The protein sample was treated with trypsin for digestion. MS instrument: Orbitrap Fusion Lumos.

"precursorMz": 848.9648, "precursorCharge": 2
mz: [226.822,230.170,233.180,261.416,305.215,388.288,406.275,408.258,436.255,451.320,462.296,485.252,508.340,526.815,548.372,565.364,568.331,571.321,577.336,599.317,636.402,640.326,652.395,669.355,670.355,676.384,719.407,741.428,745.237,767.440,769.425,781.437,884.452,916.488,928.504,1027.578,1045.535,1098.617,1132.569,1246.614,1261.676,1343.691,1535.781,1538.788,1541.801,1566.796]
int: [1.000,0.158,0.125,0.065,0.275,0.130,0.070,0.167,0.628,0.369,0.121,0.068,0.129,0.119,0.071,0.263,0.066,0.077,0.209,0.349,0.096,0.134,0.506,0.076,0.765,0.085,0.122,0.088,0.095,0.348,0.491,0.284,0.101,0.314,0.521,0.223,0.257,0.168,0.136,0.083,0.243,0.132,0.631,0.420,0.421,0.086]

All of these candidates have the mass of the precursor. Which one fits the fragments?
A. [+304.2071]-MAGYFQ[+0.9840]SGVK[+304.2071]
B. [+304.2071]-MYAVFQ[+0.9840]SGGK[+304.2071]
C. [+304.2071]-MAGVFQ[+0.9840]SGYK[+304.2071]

Answer: B, [+304.2071]-MYAVFQ[+0.9840]SGGK[+304.2071]. The matched b and y ions number 4 for A, 17 for B and 4 for C.

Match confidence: 99%
Labelled peaks: 670.355 (b3), 436.255 (b1), 928.504 (y6), 652.395 (y4), 769.425 (b4), 451.320 (y1), 599.317 (b2), 916.488 (b5), 781.437 (y5), 305.215 (tag ion), 565.364 (y3), 1045.535 (b6), 1261.676 (y9), 1027.578 (y7), 1098.617 (y8), 408.258 (a1), 1132.569 (b7), 508.340 (y2), 741.428 (a4), 1246.614 (b9), 571.321 (a2)